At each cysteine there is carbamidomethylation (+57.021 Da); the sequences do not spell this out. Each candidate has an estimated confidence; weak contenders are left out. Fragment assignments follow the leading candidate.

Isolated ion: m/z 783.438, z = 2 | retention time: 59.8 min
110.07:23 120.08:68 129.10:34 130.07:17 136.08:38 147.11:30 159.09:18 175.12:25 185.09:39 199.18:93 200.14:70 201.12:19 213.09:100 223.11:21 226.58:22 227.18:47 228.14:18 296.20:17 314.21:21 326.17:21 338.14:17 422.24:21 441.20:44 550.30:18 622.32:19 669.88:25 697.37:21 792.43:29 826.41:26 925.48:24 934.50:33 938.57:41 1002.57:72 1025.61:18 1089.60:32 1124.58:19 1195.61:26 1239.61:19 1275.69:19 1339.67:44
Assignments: y1 +K (147.11); y6 (622.32); y8 +GL (792.43); y10 +PL (1002.57); y11 +S (1089.60); b2 +LI (227.18); b3 +S (314.21); y1-H2O (129.10); y10-CH4SO (938.57); y11-CH4SO (1025.61); y13-CH4SO (1275.69); b3-H2O (296.20); a2 (199.18); int(GLG) (228.14); int(SYS) (338.14); Y immonium (136.08)
Peptide candidates:
1) LISYSPLGLGM(ox)LTGK: 0.99
Molecular formula: C71H120N16O21S
Monoisotopic mass: 1564.8535 Da
Order not shown by the fragments: P6-L7, G8-L9, G10-G14

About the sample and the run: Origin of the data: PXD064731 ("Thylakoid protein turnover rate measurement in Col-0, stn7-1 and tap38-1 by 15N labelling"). The biological source of the sample is Arabidopsis thaliana. The study asks how state transitions affect thylakoid protein turnover in Arabidopsis. In vivo 15N labelling was used to measure turnover rates in wild type Col-0 and in stn7-1 and tap38-1 knockout mutants, which are locked in State I and State II respectively. Only two wild-type runs, at labelling time points T0 and T1, are present here. Conditions of this sample: strain: Col-0; genotype: wild type; treatment: 15N metabolic labelling. Cleaved with trypsin. Peptides were fragmented with HCD and the spectra were recorded on Orbitrap Exploris 240.